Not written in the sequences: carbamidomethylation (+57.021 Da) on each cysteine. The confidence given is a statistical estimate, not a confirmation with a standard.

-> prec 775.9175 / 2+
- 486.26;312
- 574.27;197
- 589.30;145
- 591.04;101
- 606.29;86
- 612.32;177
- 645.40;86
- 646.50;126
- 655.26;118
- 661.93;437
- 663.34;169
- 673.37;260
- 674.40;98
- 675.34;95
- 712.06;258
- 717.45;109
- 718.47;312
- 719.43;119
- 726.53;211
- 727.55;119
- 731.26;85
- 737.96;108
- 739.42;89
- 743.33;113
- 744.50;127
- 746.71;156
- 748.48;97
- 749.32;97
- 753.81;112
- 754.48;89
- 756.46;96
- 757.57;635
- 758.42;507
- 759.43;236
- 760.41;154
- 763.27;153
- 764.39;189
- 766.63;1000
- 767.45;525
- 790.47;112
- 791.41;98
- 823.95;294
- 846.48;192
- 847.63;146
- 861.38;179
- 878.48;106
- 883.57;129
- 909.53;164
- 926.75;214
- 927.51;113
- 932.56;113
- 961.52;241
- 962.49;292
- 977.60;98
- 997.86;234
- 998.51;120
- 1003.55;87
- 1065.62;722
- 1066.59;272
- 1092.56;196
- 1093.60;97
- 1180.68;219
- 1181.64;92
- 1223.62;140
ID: KLEN(deam)GVHVVSGTPGR, very high, 98%
Modified residues: deamidation on N4
Formula: C66H111N21O22
Theoretical neutral mass: 1549.8213 Da
Precursor error: -0.5 ppm
Explained intensity: 31%
Cleavages seen: 6 of 14
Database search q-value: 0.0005
Protein match: RNA helicase (CHLRE_03g199647v5, A0A2K3DZM1)
Position in protein: 140-154
Organism: Chlamydomonas reinhardtii
Precursor neutral mass: 1549.820 Da
Annotated peaks: {"b4": 486.26, "y6": 574.27, "y12(2+)": 591.04, "y7": 673.37, "y7+i": 674.40, "y14(2+)": 712.06, "precursor-18(2+)": 766.63, "b8": 878.48, "y9": 909.53, "b9": 977.60, "y11": 1065.62, "y11+i": 1066.59, "y12": 1180.68, "y12+i": 1181.64}

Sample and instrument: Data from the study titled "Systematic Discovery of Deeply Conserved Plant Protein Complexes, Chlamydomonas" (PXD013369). The sample under study is from Chlamydomonas reinhardtii. Sample conditions: run type: fraction series; material: whole cells; fraction: 50. Protease: trypsin. Precursor fragmentation: CID. Fragments were measured at unit resolution, so match them within 0.5 m/z.